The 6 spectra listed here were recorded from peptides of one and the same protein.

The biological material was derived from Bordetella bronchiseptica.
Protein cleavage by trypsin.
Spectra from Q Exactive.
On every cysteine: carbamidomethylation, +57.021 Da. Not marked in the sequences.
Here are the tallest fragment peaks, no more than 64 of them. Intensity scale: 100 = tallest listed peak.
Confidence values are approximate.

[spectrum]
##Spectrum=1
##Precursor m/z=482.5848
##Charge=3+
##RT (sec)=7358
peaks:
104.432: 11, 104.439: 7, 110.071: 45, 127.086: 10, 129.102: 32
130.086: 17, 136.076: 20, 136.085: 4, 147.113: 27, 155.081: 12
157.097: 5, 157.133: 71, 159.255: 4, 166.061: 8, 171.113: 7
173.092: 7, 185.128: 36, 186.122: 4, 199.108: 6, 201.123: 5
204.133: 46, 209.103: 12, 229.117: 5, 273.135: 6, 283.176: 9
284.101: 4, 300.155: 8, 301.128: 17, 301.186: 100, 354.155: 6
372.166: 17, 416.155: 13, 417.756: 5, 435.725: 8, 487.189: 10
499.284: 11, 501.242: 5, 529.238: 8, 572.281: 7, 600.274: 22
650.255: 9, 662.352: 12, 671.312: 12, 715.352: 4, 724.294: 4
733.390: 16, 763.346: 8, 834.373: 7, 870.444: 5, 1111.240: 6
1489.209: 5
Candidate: LALDYHAYPTPGK, near certain
Fragment ions: imm H 110.071, int PG-CO 127.086, y1-H2O 129.102, y1-NH3 130.086, imm Y 136.076, y1 147.113, int PG 155.081, a2 157.133, int PT-CO 171.113, b2 185.128, y2-H2O 186.122, int PT 199.108, int LD-CO 201.123, y2 204.133, int HA 209.103, int LD 229.117, int YH-CO 273.135, y3-H2O 283.176, int ALD 300.155, int YH 301.128, y3 301.186, int YHA 372.166, int DYH 416.155, y8²⁺ 435.725, int DYHA 487.189, y5 499.284, int LDYH 529.238, y6 662.352, y7 733.390, y8 870.444

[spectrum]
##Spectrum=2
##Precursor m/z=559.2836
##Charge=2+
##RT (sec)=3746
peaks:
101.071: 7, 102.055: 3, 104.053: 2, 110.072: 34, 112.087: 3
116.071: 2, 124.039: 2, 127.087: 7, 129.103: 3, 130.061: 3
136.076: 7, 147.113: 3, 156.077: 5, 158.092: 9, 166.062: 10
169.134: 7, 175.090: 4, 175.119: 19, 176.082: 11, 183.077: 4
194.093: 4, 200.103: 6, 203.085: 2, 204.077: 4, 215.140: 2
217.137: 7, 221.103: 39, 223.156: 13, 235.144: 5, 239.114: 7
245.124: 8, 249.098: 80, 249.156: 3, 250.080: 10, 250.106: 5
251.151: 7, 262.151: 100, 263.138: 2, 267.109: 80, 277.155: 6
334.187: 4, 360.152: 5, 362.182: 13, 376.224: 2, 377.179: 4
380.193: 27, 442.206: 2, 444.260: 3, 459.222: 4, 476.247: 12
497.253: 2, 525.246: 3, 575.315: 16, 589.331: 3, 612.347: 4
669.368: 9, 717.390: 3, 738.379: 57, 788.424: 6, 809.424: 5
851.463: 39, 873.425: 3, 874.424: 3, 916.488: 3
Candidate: EHIYVVDSR, near certain
Fragment ions: a1 102.055, imm H 110.072, imm R-NH3 112.087, imm Y 136.076, y1-NH3 158.092, y1 175.119, int HI-CO 223.156, int YV-CO 235.144, a2 239.114, y2-NH3 245.124, b2-H2O 249.098, int HI 251.151, y2 262.151, int YV 263.138, b2 267.109, int IY 277.155, y3-NH3 360.152, b3-H2O 362.182, int IYV 376.224, y3 377.179, b3 380.193, y4-NH3 459.222, y4 476.247, b4-H2O 525.246, y5 575.315, y6 738.379, y7 851.463

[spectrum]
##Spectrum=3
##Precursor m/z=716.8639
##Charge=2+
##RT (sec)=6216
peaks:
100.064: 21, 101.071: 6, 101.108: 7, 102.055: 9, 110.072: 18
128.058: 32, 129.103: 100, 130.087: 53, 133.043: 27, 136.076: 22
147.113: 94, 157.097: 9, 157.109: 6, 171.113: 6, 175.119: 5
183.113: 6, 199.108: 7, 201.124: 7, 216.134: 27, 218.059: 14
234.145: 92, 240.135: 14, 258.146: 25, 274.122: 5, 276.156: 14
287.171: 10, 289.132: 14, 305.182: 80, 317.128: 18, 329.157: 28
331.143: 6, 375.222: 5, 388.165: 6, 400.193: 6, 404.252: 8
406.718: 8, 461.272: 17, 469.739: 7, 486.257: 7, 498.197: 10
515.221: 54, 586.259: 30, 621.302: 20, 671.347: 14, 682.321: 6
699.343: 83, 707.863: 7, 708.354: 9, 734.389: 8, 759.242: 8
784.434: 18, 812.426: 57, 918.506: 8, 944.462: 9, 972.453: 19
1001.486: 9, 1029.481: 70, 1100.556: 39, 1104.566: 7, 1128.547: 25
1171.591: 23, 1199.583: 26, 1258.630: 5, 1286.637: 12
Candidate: RGDADALLCGVASK, near certain
Fragment ions: imm K 101.108, y1-H2O 129.103, y1-NH3 130.087, imm C(cam) 133.043, y1 147.113, int GV 157.097, int VA 171.113, y2-H2O 216.134, int CG 218.059, y2 234.145, int VAS-H2O 240.135, int VAS 258.146, int LC 274.122, y3-H2O 287.171, y3 305.182, int CGV 317.128, b3 329.157, int LCG 331.143, int CGVA 388.165, b4 400.193, y4 404.252, b8²⁺ 406.718, y5 461.272, b5-NH3 498.197, b5 515.221, b6 586.259, y6 621.302, a7 671.347, b7-NH3 682.321, b7 699.343, parent-H2O²⁺ 707.863, parent-NH3²⁺ 708.354, y7 734.389, a8 784.434, b8 812.426, y9 918.506, a9 944.462, b9 972.453, a10 1001.486, b10 1029.481, a11 1100.556, y11 1104.566, b11 1128.547, a12 1171.591, b12 1199.583

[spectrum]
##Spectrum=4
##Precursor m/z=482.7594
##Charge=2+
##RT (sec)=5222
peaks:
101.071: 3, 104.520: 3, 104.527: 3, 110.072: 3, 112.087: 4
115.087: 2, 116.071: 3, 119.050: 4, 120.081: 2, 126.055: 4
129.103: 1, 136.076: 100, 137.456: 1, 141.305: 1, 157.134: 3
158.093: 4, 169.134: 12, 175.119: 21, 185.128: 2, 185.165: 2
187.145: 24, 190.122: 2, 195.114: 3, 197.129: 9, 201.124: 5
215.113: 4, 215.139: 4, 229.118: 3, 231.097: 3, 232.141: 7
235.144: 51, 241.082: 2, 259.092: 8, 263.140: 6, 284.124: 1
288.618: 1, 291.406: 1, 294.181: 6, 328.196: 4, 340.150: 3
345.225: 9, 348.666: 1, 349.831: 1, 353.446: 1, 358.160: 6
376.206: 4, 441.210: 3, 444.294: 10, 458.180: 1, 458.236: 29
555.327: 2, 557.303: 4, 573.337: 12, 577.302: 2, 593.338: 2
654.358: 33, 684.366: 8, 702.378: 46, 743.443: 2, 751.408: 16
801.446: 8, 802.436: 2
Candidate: YVEEVIGR, near certain
Fragment ions: imm R-NH3 112.087, imm Y 136.076, y1-NH3 158.093, y1 175.119, int VE-CO 201.124, y2-NH3 215.113, int VE 229.118, int EE-CO 231.097, y2 232.141, a2 235.144, int EE-H2O 241.082, int EE 259.092, b2 263.140, y3-NH3 328.196, int VEE-H2O 340.150, y3 345.225, int VEE 358.160, y4 444.294, y5-H2O 555.327, y5 573.337, y6-H2O 684.366, y6 702.378, y7 801.446
Probably co-isolated: TLPPVPADR (2+), giving b2 215.139, y4 458.236, y5 557.303, y6 654.358, y7 751.408

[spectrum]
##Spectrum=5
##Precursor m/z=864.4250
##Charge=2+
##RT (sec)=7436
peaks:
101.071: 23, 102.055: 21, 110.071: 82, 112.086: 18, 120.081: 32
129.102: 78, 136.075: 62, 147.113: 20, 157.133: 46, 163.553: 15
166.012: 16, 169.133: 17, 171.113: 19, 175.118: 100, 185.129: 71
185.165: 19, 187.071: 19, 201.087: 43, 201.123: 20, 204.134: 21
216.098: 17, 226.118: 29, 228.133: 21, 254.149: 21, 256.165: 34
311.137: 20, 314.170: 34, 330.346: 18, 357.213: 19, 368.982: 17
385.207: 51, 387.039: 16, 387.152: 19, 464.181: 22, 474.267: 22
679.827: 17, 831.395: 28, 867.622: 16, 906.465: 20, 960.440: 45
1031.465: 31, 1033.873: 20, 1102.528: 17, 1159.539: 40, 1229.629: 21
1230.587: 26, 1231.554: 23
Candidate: AIAELAQAEQNDEVAR, very likely
Fragment ions: imm Q 101.071, imm E 102.055, imm R-NH3 112.086, a2 157.133, y1 175.118, b2 185.129, b3 256.165, int IAE 314.170, a4 357.213, b4 385.207, y4 474.267, y7 831.395, y8 960.440, y9 1031.465, y10 1159.539, y11 1230.587

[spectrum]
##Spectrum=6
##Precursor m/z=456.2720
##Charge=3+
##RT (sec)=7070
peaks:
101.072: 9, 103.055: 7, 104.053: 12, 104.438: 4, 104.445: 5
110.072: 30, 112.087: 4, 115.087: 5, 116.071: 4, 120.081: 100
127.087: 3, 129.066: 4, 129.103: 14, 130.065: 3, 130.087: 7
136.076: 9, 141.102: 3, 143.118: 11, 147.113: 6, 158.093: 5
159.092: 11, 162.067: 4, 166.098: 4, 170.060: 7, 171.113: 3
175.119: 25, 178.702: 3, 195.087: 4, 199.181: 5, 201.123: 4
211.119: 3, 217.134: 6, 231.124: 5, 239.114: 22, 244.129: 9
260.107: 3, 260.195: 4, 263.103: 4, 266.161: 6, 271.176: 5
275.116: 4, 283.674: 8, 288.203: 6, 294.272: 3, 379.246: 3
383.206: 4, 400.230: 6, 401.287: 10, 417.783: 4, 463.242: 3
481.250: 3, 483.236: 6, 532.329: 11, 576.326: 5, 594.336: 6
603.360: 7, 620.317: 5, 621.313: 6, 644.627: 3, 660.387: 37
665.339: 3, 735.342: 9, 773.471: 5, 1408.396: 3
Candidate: KHNTLIGAMLLR, near certain
Fragment ions: imm M 104.053, imm H 110.072, imm R-NH3 112.087, y1-NH3 158.093, y1 175.119, int GAM 260.107, b2 266.161, y2-NH3 271.176, y2 288.203, y3 401.287, b4-H2O 463.242, b4 481.250, y4 532.329, b5-H2O 576.326, b5 594.336, y5 603.360, y6 660.387, y7 773.471

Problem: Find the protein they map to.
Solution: Phosphate acetyl/butyryl transferase (L490_3445, A0ABR4RIZ7).

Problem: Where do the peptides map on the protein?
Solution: LALDYHAYPTPGK (8-20), EHIYVVDSR (215-223), AIAELAQAEQNDEVAR (350-365), KHNTLIGAMLLR (534-545), RGDADALLCGVASK (546-559), YVEEVIGR (566-573).

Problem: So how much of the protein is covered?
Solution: The coverage comes to 72 of 760 residues, or 9%.